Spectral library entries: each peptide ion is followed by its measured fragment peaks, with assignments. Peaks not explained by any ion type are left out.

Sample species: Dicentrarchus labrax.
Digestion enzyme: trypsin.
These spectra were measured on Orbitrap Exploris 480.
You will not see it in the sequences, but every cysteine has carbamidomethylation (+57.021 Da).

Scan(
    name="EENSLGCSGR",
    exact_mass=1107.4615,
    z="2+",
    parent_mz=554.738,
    peak_mz=[175.120, 202.082, 226.082, 231.098, 241.081, 244.093, 259.092, 319.173, 355.124, 442.157, 479.202, 519.202, 536.224, 649.309, 736.343, 850.385],
    abundance=[7, 5, 12, 16, 13, 9, 9, 8, 43, 13, 12, 6, 100, 28, 21, 23],
    ann=["y1", "internal-NS", "internal-EN-H2O", "a2", "b2-H2O", "internal-EN", "b2", "y3", "b3-H2O", "b4-H2O", "y4", "y5-NH3", "y5", "y6", "y7", "y8"]
)
Confidence in the match: high, 99%

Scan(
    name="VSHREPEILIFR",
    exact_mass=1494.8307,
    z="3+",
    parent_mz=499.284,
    peak_mz=[120.081, 159.113, 175.119, 322.188, 418.204, 435.273, 437.251, 548.356, 586.844, 655.373, 661.366, 698.888, 835.407],
    abundance=[100, 7, 20, 7, 9, 16, 7, 21, 8, 20, 11, 35, 10],
    ann=["immonium F", "a2", "y1", "y2", "b7²⁺", "y3", "y10³⁺", "y4", "y9²⁺", "y10²⁺", "b11²⁺", "y11²⁺", "b7"]
)
Confidence in the match: high, 99%

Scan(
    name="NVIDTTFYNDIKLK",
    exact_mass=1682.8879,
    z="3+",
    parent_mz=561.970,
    peak_mz=[120.081, 129.102, 130.086, 136.076, 147.113, 186.124, 201.123, 214.118, 229.118, 260.197, 388.291, 501.376, 571.318, 679.352, 730.451, 893.508, 1040.579, 1141.629, 1242.674],
    abundance=[46, 43, 16, 48, 23, 100, 13, 28, 20, 12, 9, 7, 8, 9, 14, 33, 23, 12, 7],
    ann=["immonium F", "y1-H2O", "y1-NH3", "immonium Y", "y1", "a2", "internal-ID-CO", "b2", "internal-ID", "y2", "y3", "y4", "y9²⁺", "y11²⁺", "y6", "y7", "y8", "y9", "y10"]
)
Confidence in the match: high, 99%

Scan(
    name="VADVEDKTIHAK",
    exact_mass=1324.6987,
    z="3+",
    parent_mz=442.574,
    peak_mz=[129.102, 130.086, 143.118, 147.113, 171.113, 187.071, 187.107, 201.123, 215.102, 218.150, 286.140, 355.207, 462.252, 471.255, 520.791, 569.341, 578.304, 613.822, 697.433, 812.465, 941.503],
    abundance=[83, 36, 65, 51, 31, 12, 41, 13, 21, 34, 25, 29, 19, 17, 43, 21, 61, 100, 15, 33, 37],
    ann=["y1-H2O", "y1-NH3", "a2", "y1", "b2", "internal-AD", "internal-DV-CO", "y2-NH3", "internal-DV", "y2", "b3", "y3", "y8-H2O²⁺", "y8²⁺", "y9²⁺", "y5", "y10²⁺", "y11²⁺", "y6", "y7", "y8"]
)
Confidence in the match: high, 99%